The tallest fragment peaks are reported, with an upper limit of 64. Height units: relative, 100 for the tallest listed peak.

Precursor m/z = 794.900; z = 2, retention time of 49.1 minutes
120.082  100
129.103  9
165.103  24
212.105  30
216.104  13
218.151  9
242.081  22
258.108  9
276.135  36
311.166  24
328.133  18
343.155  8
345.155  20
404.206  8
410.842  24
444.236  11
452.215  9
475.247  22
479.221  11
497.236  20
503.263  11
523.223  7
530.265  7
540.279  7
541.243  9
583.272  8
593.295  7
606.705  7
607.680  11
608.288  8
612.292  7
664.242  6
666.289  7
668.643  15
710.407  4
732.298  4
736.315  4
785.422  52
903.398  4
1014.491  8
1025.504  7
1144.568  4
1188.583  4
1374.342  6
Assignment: FQSVINDPNVADAAK
Probability: 0.90
Chemical formula: C69H109N19O24
Bond coverage: 5 of 14
Neutral mass: 1587.785 Da
Order taken from the database: F1-Q2, S3-I5, N6-D7, P8-V10, A11-A13, A14-K15
Fragment ions:
218.151: y_2
475.247: y_5
785.422: y_8
1014.491: y_10
276.135: b_2
129.103: y_1-H2O
345.155: b_3-H2O
444.236: b_4-H2O
258.108: ADA internal
497.236: PNVAD internal
120.082: imm F

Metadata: Sample species: Corynebacterium glutamicum ATCC 13032. Conditions of this sample: strain: ATCC 13032; genotype: wild type; material: cells; medium: glucose minimal medium; time: late exponential phase; treatment: regular iron; dose: 36 µM iron. Digestion was done with trypsin. MS/MS acquired on TripleTOF 6600.